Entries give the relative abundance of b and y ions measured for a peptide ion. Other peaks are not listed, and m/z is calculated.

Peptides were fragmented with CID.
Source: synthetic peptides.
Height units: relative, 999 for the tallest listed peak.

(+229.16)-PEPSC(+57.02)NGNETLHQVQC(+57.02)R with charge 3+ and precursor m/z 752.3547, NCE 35
327.22 <24> b_1; 335.15 <106> y_2; 414.20 <329> y_6^2+; 456.27 <729> b_2; 463.21 <247> y_3; 470.74 <24> y_7^2+; 521.27 <176> y_8^2+; 553.32 <24> b_3
562.28 <694> y_4; 585.79 <94> y_9^2+; 640.35 <376> b_4; 642.81 <247> y_10^2+; 671.32 <317> y_11^2+; 690.34 <999> y_5; 728.34 <188> y_12^2+; 783.36 <353> b_12^2+
800.38 <141> b_5; 808.36 <129> y_13^2+; 827.39 <999> y_6; 847.39 <376> b_13^2+; 896.93 <353> b_14^2+; 900.40 <564> y_15^2+; 914.42 <153> b_6; 940.48 <282> y_7
960.96 <200> b_15^2+; 964.92 <35> y_16^2+; 971.45 <141> b_7; 1041.53 <447> y_8; 1085.49 <106> b_8; 1170.57 <47> y_9; 1214.53 <82> b_9; 1284.61 <47> y_10
1315.58 <35> b_10; 1428.66 <270> b_11

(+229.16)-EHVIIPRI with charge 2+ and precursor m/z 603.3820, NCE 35
288.20 <20> y_2; 354.72 <50> b_4^2+; 359.21 <529> b_1; 385.26 <310> y_3; 411.26 <30> b_5^2+; 424.28 <100> y_7^2+; 459.78 <60> b_6^2+; 496.27 <410> b_2
498.34 <350> y_4; 537.83 <699> b_7^2+; 611.42 <390> y_5; 708.42 <589> b_4; 710.49 <380> y_6; 821.51 <999> b_5; 847.55 <759> y_7; 918.56 <20> b_6

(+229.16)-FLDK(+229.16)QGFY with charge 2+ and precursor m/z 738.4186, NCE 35
377.24 <150> b_1; 481.81 <130> b_4^2+; 490.32 <130> b_2; 545.84 <210> b_5^2+; 574.35 <380> b_6^2+; 605.35 <999> b_3; 647.88 <739> b_7^2+; 871.49 <919> y_5
962.61 <30> b_4; 986.51 <160> y_6; 1099.60 <180> y_7; 1147.69 <20> b_6

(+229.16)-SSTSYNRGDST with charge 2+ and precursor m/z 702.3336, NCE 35
317.20 <10> b_1; 404.23 <20> b_2; 505.28 <20> b_3; 513.26 <90> b_7^2+; 541.78 <30> b_8^2+; 592.31 <60> b_4; 599.29 <999> b_9^2+; 642.80 <190> b_10^2+
649.29 <30> y_6; 755.38 <70> b_5; 812.35 <10> y_7; 869.42 <50> b_6; 899.39 <20> y_8; 1000.43 <20> y_9; 1087.47 <40> y_10

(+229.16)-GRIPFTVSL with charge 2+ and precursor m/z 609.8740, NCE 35
219.13 <110> y_2; 318.20 <40> y_3; 327.22 <10> b_4^2+; 400.75 <50> b_5^2+; 419.25 <20> y_4; 443.29 <180> b_2; 451.28 <240> b_6^2+; 500.81 <709> b_7^2+
544.33 <999> b_8^2+; 556.38 <110> b_3; 566.32 <40> y_5; 663.37 <90> y_6; 776.46 <40> y_7; 800.50 <60> b_5; 901.55 <120> b_6; 1000.61 <150> b_7
1087.65 <10> b_8

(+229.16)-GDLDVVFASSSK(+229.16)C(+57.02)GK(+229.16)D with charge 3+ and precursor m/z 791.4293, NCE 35
287.19 <34> b_1; 402.22 <322> b_2; 491.30 <34> y_2; 515.30 <68> b_3; 533.31 <102> y_5^2+; 548.32 <118> y_3; 576.83 <102> y_6^2+; 620.34 <118> y_7^2+
630.33 <931> b_4; 663.86 <220> y_8^2+; 699.38 <220> y_9^2+; 708.35 <186> y_4; 729.40 <339> b_5; 772.91 <288> y_10^2+; 822.45 <254> y_11^2+; 828.47 <423> b_6
832.97 <135> b_12^2+; 871.98 <999> y_12^2+; 912.98 <85> b_13^2+; 929.49 <85> y_13^2+; 941.49 <68> b_14^2+; 975.53 <169> b_7; 986.03 <508> y_14^2+; 1043.55 <85> y_15^2+
1046.57 <135> b_8; 1065.61 <85> y_5; 1133.60 <51> b_9; 1152.64 <68> y_6; 1220.64 <17> b_10; 1239.68 <85> y_7; 1307.67 <17> b_11; 1326.71 <85> y_8
1397.75 <68> y_9; 1544.81 <51> y_10

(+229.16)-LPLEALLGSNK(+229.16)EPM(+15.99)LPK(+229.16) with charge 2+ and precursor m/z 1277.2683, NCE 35
376.28 <30> y_1; 473.33 <490> y_2; 553.39 <20> b_3; 586.41 <90> y_3; 682.43 <120> b_4; 715.93 <20> y_8^2+; 733.45 <20> y_4; 753.47 <130> b_5
759.44 <20> y_9^2+; 787.95 <20> y_10^2+; 798.00 <10> b_11^2+; 830.50 <420> y_5; 844.49 <20> y_11^2+; 862.52 <70> b_12^2+; 866.55 <230> b_6; 901.04 <20> y_12^2+
911.05 <20> b_13^2+; 936.56 <60> y_13^2+; 959.54 <60> y_6; 979.64 <290> b_7; 984.57 <60> b_14^2+; 1001.08 <30> y_14^2+; 1036.66 <110> b_8; 1041.11 <130> b_15^2+
1057.62 <30> y_15^2+; 1089.63 <50> b_16^2+; 1106.14 <480> y_16^2+; 1123.69 <90> b_9; 1237.74 <120> b_10; 1316.80 <50> y_7; 1430.84 <80> y_8; 1517.88 <80> y_9
1574.90 <290> y_10; 1594.99 <170> b_11; 1687.98 <120> y_11; 1724.04 <999> b_12; 1801.07 <60> y_12; 1821.09 <20> b_13; 1872.10 <80> y_13; 1968.12 <70> b_14

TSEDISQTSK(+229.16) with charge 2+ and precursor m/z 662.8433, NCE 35
318.13 <19> b_3; 376.28 <377> y_1; 390.23 <57> y_5^2+; 433.16 <207> b_4; 463.31 <584> y_2; 504.28 <38> y_7^2+; 546.24 <434> b_5; 564.36 <754> y_3
568.80 <113> y_8^2+; 612.32 <57> y_9^2+; 633.27 <207> b_6; 692.41 <264> y_4; 761.33 <339> b_7; 779.45 <999> y_5; 862.38 <207> b_8; 892.53 <132> y_6
949.41 <132> b_9; 1007.56 <94> y_7